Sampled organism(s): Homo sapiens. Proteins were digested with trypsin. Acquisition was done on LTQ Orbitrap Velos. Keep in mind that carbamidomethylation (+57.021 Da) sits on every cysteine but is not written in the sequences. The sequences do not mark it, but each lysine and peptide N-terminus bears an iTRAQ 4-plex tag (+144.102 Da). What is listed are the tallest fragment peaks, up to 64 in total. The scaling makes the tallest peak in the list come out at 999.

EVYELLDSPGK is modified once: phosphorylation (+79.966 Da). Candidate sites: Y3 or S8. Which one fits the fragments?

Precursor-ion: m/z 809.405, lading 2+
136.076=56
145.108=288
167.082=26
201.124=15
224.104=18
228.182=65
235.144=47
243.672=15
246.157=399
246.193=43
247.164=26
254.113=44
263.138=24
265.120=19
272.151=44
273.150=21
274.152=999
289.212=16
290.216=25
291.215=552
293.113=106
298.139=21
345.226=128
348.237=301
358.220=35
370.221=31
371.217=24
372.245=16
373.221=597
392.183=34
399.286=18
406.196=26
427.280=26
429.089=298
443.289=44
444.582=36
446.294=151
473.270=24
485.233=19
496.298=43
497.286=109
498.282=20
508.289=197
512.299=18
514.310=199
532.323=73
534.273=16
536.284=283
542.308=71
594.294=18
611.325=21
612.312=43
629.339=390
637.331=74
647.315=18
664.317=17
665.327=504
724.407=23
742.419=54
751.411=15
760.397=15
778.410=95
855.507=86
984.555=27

The modification is on S8: EVYELLDS[+79.9663]PGK. A fit to b3 at 536.284, b4 at 665.327 and b5 at 778.410 is obtained with S8 and not with Y3.

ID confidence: 0.99
Peak annotations:
m/z 136.076: Imm-Y
m/z 145.108: tag ion
m/z 235.144: int VY-CO
m/z 246.157: a1
m/z 263.138: int VY
m/z 265.120: int YE-CO
m/z 274.152: b1
m/z 291.215: y1
m/z 293.113: int YE
m/z 345.226: a2
m/z 348.237: y2
m/z 373.221: b2
m/z 392.183: int VYE
m/z 406.196: int YEL
m/z 427.280: y3-H2O
m/z 508.289: a3
m/z 514.310: y4-H3PO4
m/z 536.284: b3
m/z 629.339: y5-H3PO4
m/z 637.331: a4
m/z 647.315: b4-H2O
m/z 664.317: y10-NH3++
m/z 665.327: b4
m/z 742.419: y6-H3PO4
m/z 760.397: b5-H2O
m/z 778.410: b5
m/z 855.507: y7-H3PO4
m/z 984.555: y8-H3PO4